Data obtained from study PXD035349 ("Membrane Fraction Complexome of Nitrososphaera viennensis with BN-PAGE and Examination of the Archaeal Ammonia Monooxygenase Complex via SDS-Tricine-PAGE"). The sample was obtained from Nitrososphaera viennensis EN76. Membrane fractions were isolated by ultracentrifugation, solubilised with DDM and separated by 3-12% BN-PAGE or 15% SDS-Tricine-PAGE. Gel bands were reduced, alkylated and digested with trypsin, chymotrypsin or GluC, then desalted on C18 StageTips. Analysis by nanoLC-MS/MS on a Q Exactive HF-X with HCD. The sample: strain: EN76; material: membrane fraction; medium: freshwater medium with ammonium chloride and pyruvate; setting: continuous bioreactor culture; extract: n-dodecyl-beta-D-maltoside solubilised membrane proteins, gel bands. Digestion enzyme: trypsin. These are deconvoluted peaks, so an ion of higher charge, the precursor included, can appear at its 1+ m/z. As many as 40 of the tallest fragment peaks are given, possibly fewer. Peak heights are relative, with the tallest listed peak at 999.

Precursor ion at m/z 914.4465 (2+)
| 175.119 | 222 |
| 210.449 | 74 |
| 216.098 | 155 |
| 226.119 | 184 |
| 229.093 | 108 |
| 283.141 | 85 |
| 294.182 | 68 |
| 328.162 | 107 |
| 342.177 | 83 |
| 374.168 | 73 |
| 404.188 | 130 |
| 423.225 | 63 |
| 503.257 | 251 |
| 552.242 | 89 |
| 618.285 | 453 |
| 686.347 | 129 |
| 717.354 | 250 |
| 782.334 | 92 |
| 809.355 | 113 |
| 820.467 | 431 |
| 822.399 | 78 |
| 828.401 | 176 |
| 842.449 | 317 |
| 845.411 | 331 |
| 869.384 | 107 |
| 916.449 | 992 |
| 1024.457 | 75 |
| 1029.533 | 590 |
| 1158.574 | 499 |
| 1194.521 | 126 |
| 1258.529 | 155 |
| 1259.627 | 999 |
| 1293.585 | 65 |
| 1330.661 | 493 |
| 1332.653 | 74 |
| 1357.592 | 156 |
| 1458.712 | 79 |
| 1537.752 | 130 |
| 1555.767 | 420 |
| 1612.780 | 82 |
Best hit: NTGPQATEIAQVDVNDR
Confidence in the match: 99%
PTMs: none
Calculated monoisotopic mass: 1826.8759 Da
Intensity explained: 72%
Bond coverage: 14 of 16
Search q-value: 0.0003
Observed mass: 1826.878 Da
Residues whose order the peaks leave open: N1-T2, N15-D16
Assignments:
| 175.119 | 222 | (y1)
| 210.449 | 74 | (unassigned)
| 216.098 | 155 | (b2)
| 226.119 | 184 | (PQ internal)
| 229.093 | 108 | (unassigned)
| 283.141 | 85 | (GPQ internal)
| 294.182 | 68 | (unassigned)
| 328.162 | 107 | (unassigned)
| 342.177 | 83 | (unassigned)
| 374.168 | 73 | (unassigned)
| 404.188 | 130 | (y3)
| 423.225 | 63 | (unassigned)
| 503.257 | 251 | (y4)
| 552.242 | 89 | (b6-NH3)
| 618.285 | 453 | (y5)
| 686.347 | 129 | (unassigned)
| 717.354 | 250 | (y6)
| 782.334 | 92 | (b8-NH3)
| 809.355 | 113 | (unassigned)
| 820.467 | 431 | (unassigned)
| 822.399 | 78 | (unassigned)
| 828.401 | 176 | (unassigned)
| 842.449 | 317 | (unassigned)
| 845.411 | 331 | (y7)
| 869.384 | 107 | (unassigned)
| 916.449 | 992 | (y8)
| 1024.457 | 75 | (unassigned)
| 1029.533 | 590 | (y9)
| 1158.574 | 499 | (y10)
| 1194.521 | 126 | (unassigned)
| 1258.529 | 155 | (unassigned)
| 1259.627 | 999 | (y11)
| 1293.585 | 65 | (unassigned)
| 1330.661 | 493 | (y12)
| 1332.653 | 74 | (unassigned)
| 1357.592 | 156 | (unassigned)
| 1458.712 | 79 | (y13)
| 1537.752 | 130 | (y14-H2O)
| 1555.767 | 420 | (y14)
| 1612.780 | 82 | (y15)